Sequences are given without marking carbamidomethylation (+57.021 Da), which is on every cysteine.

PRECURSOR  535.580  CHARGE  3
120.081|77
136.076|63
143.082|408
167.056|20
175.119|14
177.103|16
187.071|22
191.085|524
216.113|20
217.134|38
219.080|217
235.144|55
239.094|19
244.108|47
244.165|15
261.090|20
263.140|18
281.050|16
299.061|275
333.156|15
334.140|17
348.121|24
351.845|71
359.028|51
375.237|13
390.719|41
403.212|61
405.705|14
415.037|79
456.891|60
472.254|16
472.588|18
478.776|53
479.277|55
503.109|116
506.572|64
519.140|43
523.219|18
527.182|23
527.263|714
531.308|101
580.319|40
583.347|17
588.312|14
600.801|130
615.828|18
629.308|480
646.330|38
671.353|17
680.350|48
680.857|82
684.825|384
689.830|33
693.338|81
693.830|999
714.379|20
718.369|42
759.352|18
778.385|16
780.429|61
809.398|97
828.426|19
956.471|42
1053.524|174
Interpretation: SMQ[Deamidated]GFPFYDKPMR
How sure: 0.99
Alternatives: -
Modifications: deamidation on Q3 | Elemental formula: C73H105N17O20S2 | Calculated monoisotopic mass: 1603.7163 Da | Intensity explained: 67% | Bonds covered: 11 of 12 | Protein match: U1 small nuclear ribonucleoprotein A (SNRPA, P09012) | Precursor neutral mass: 1603.718 Da | Order not fixed by the main ion series: P11-M12
Explained peaks:
y1	175.119
y3	403.212
y4	531.308
y5	646.330
y6	809.398
y7	956.471
y8	1053.524
y8++	527.263
y9++	600.801
y10++	629.308
y11++	693.830
y12++	759.352
y12+++	506.572
b2	219.080
b3	348.121
y11-H2O++	684.825
a2	191.085
int(Q[Deamidated]G)	187.071
int(MQ[Deamidated])	261.090
int(Q[Deamidated]GF)	334.140
int(PFYD)	523.219
imm. F	120.081
imm. Y	136.076

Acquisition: Material from Homo sapiens was analysed. The protease here was trypsin. Dissociation method: HCD.